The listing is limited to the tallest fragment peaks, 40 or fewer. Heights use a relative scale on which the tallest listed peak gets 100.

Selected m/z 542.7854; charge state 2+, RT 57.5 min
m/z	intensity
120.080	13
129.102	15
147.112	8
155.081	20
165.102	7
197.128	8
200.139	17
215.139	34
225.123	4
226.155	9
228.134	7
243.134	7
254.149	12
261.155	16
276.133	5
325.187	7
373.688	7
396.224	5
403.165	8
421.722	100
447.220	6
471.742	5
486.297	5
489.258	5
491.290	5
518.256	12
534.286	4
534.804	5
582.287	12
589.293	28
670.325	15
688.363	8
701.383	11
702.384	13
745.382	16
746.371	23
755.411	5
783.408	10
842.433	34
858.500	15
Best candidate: ELPGVAAADNK
Confidence: secure
Next best: none close
PTMs: none; Formula: C46H77N13O17; Matched intensity: 62%; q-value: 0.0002; Order taken from the database: E1-L2, A8-D9
Fragment ions:
* 129.102 = y1-H2O
* 147.112 = y1
* 155.081 = internal PG
* 215.139 = a2
* 225.123 = b2-H2O
* 228.134 = internal GVA
* 243.134 = b2
* 254.149 = internal PGV
* 261.155 = y2
* 325.187 = internal PGVA
* 396.224 = internal PGVAA
* 421.722 = y9++
* 447.220 = y4
* 518.256 = y5
* 589.293 = y6
* 688.363 = y7
* 745.382 = y8
* 842.433 = y9

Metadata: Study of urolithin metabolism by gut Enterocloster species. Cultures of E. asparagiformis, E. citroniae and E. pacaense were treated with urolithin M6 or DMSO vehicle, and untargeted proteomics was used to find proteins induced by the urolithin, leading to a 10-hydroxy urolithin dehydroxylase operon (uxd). Sample conditions: material: cell lysate; treatment: vehicle (DMSO); time: 4 h. The protease used was trypsin. MS/MS acquired on Orbitrap Fusion.